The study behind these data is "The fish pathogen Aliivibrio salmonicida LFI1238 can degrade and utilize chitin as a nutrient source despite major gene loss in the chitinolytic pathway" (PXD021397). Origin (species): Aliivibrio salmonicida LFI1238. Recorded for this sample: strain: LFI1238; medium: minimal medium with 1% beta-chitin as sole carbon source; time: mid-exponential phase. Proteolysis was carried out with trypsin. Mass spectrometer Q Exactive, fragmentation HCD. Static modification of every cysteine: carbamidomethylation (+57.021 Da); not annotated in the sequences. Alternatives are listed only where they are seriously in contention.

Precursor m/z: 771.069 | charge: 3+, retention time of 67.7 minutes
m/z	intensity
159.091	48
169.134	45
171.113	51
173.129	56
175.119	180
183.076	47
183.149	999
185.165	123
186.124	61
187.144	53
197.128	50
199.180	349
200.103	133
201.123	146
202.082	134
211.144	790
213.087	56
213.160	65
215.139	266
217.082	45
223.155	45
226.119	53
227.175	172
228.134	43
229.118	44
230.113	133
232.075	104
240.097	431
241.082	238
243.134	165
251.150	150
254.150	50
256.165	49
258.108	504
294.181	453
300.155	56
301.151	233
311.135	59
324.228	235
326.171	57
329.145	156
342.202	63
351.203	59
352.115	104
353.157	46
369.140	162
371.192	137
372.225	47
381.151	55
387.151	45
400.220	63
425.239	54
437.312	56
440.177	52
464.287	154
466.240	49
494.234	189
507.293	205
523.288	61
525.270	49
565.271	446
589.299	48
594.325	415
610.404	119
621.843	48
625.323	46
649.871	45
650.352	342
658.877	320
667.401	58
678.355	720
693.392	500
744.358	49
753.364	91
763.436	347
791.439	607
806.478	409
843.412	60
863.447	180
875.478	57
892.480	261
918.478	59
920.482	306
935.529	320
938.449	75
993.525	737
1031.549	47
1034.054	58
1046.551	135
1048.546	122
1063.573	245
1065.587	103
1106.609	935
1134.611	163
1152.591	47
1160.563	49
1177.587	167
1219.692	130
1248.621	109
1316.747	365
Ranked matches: {"GADHLALIEQEAQEIVSNVFK": "99%"}
Modified residues: none; Elemental formula: C102H163N27O34; Explained intensity: 39%; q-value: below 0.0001; Protein: Phosphoglucomutase (pgm, B6EHM4); Protein positions: 524-544; Neutral mass: 2310.185 Da; Residues whose order the peaks leave open: G1-H4, F20-K21
Assignments: y3++ 197.128, y4++ 254.150, y2 294.181, int VSN 301.151, int QEA-H2O 311.135, int QEA 329.145, int EIV 342.202, a4 353.157, int EQE-H2O 369.140, int IEQ 371.192, b4 381.151, int EQE 387.151, int VSNV 400.220, a5 466.240, b5 494.234, y4 507.293, y9-H2O++ 523.288, b6 565.271, b11++ 589.299, y5 594.325, b7 678.355, y6 693.392, b14-H2O++ 744.358, b14++ 753.364, b8 791.439, y7 806.478, b9 920.482, y8 935.529, y9-NH3 1046.551, b10 1048.546, y9 1063.573, y10 1134.611, b11-NH3 1160.563, b11 1177.587, b12 1248.621
Probably mixed in: LLPIITELGELGFK [z=2] - b2 227.175, b3 324.228, y3 351.203, b4 437.312, y4 464.287, y6 650.352, y7 763.436, y8 892.480, y9 993.525, y10 1106.609, y11 1219.692, y12 1316.747